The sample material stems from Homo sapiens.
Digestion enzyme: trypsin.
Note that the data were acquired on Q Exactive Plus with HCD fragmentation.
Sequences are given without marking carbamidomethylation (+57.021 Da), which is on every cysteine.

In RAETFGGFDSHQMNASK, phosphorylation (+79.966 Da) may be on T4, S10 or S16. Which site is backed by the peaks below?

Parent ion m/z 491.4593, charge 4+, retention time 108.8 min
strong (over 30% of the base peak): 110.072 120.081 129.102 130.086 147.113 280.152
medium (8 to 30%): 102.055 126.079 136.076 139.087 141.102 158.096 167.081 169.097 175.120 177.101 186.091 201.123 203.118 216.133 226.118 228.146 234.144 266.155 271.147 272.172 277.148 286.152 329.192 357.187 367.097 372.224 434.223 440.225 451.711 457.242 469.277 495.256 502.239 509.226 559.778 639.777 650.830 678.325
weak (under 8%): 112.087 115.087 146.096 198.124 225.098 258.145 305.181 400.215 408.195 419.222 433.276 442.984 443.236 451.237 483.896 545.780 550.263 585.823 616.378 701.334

Ion(s) y8^2 at 451.711, y9^2 at 509.226 and y12^2 at 639.777: match for T4, no match for S10. Ion(s) y2 at 234.144, y8^2 at 451.711 and y9^2 at 509.226: match for T4, no match for S16. Site = T4; peptide = RAET[Phospho]FGGFDSHQMNASK.

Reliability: 99%
Assignments:
| m/z | ion |
|---|---|
| 102.06 | immonium E |
| 110.07 | immonium H |
| 112.09 | immonium R-17 |
| 120.08 | immonium F |
| 129.10 | y1-18 |
| 130.09 | y1-17 |
| 147.11 | y1 |
| 216.13 | y2-18 |
| 228.15 | b2 |
| 234.14 | y2 |
| 305.18 | y3 |
| 329.19 | a3 |
| 357.19 | b3 |
| 408.20 | y7^2 |
| 419.22 | y4 |
| 440.23 | b4-98 |
| 451.71 | y8^2 |
| 509.23 | y9^2 |
| 550.26 | y5 |
| 639.78 | y12^2 |
| 678.33 | y6 |
| 701.33 | b7-98 |